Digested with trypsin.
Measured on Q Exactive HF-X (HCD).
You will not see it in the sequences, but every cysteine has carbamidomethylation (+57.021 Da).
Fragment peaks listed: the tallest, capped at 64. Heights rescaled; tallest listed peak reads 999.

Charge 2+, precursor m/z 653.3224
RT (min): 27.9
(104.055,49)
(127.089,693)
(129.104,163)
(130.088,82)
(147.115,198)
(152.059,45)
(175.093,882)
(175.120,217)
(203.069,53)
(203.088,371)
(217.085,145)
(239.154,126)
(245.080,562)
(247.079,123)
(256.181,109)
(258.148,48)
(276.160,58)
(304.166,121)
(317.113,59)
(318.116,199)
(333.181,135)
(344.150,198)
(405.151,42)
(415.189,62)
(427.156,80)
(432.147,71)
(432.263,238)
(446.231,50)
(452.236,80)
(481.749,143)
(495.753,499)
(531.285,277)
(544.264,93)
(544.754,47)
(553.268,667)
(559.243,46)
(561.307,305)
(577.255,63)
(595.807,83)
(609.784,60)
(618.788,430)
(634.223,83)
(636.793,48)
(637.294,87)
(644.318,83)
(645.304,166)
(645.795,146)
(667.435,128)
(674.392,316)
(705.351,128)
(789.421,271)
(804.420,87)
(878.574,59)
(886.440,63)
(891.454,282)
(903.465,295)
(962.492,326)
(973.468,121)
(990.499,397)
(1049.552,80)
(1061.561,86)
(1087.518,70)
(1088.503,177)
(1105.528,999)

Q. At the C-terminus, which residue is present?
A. Lysine (K).

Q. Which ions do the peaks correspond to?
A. 147.115 y1, 276.160 y2, 333.181 y3, 577.255 y5, 705.351 y6, 804.420 y7, 891.454 y8, 446.231 y8++, 962.492 y9, 481.749 y9++, 1061.561 y10, 531.285 y10++, 595.807 y11++, 245.080 b2, 344.150 b3, 415.189 b4, 973.468 b9, 129.104 y1-H2O, 130.088 y1-NH3, 258.148 y2-H2O, 559.243 y5-H2O, 217.085 a2, 644.318 precursor-H2O++

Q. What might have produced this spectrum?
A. {"N[+0.9840]EVASVKEDGEK": 0.99}

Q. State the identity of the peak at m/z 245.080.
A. You are looking at b2 at m/z 245.080, which corresponds to the first 2 residues (NE), charge 1+.